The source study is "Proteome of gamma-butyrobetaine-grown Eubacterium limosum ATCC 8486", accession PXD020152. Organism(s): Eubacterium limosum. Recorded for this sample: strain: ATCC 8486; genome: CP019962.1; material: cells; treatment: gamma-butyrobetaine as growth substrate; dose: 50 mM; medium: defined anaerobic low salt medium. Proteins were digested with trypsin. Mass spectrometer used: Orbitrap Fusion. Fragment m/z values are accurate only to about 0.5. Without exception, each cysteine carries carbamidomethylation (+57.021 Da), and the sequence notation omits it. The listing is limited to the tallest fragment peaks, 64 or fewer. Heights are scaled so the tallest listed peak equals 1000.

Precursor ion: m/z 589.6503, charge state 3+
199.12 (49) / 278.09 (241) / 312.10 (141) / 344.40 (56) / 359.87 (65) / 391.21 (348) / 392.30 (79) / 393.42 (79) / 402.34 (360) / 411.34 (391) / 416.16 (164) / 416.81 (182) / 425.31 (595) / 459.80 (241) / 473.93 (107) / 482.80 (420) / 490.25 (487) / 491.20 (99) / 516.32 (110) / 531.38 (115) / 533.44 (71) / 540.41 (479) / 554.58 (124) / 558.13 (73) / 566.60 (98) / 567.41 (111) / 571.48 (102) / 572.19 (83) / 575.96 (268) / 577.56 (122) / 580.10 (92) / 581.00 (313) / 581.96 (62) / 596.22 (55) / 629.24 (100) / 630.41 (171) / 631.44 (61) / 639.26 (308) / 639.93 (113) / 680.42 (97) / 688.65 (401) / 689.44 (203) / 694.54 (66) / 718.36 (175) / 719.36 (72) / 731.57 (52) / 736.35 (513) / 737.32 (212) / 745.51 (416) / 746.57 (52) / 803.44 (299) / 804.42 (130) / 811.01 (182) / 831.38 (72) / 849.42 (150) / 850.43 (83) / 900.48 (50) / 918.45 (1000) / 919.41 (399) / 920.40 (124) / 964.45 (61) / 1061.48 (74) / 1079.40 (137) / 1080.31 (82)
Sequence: ELHLNEIDDVVVLMK
Probability: 0.99
Alternative assignments: nothing close
Elemental formula: C78H131N19O25S
Theoretical neutral mass: 1765.9284 Da
Precursor error: +0.4 ppm
Matched intensity: 75%
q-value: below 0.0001
Organism: Eubacterium limosum
Fragment annotation:
- y8, 918.45
- b7 2+, 425.31
- b6, 736.35
- y4, 490.25
- b9 2+, 540.41
- b8 2+, 482.80
- b13 2+, 745.51
- b12 2+ or y6, 688.65
- y8 M+1, 919.41
- y7 2+, 402.34
- y3, 391.21
- y10 2+, 581.00
- b11 2+, 639.26
- y7, 803.44
- y8 2+, 459.80
- y2, 278.09
- b6 M+1, 737.32
- b14 2+, 811.01
- b6-H2O, 718.36
- b11-H2O 2+, 630.41
- b7-H2O 2+, 416.16
- b7, 849.42
- b9, 1079.40
- y7 M+1, 804.42
- b9-H2O 2+, 531.38
- y9 2+, 516.32
- b8-H2O 2+, 473.93
- y4 M+1, 491.20
- b7 M+1, 850.43
- b9 M+1, 1080.31
- y3 M+1, 392.30
- b9-H2O, 1061.48
- b7-H2O, 831.38
- y12 2+, 694.54
- b8, 964.45
- y8-H2O, 900.48